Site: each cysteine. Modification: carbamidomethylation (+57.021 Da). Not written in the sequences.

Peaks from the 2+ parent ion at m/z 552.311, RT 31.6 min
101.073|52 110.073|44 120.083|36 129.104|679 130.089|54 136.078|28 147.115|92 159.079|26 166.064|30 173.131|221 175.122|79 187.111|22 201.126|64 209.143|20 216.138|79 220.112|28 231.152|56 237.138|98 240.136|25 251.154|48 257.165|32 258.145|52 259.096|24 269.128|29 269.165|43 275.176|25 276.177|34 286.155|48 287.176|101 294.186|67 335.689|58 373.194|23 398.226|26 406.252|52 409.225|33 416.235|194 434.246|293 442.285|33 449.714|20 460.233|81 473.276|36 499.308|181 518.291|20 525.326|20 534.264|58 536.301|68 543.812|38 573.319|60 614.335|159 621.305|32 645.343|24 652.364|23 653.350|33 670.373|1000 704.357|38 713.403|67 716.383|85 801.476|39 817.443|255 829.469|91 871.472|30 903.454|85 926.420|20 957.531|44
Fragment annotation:
y1 +R: 175.122
y5: 460.233
y6 +L: 573.319
y7 +P: 670.373
y7++: 335.689
y8 +F: 817.443
y8++: 409.225
y9++ +K: 473.276
b2 +AS: 159.079
b3 +K: 287.176
b4 +F: 434.246
y7-NH3: 653.350
b3-H2O: 269.165
b4-H2O: 416.235
a4: 406.252
int SK: 216.138
int KF: 276.177
imm. F: 120.083
Candidates, best first:
* ASKFPLGGNGR 99%
Modified residues: none
Chemical formula: C48H78N16O14
Calculated mass: 1102.5883 Da
Explained intensity: 45%
Backbone bonds with an ion: 6 of 10
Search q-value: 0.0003
Measured neutral mass: 1102.607 Da
Stretches of unproven order: A1-S2, G7-G10
Looks chimeric with: ERPVYALQK (2+, m/z 552.32): y1 147.115, y2 275.176, b2 286.155, b5 645.343, b6 716.383, b7 829.469, b8 957.531

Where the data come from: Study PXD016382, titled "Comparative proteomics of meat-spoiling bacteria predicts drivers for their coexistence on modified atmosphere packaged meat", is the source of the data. Sample conditions: material: bacterial cells; medium: meat simulation medium; time: exponential growth phase. Cleaved with trypsin. The instrument was Q Exactive HF-X, and the fragmentation method was HCD.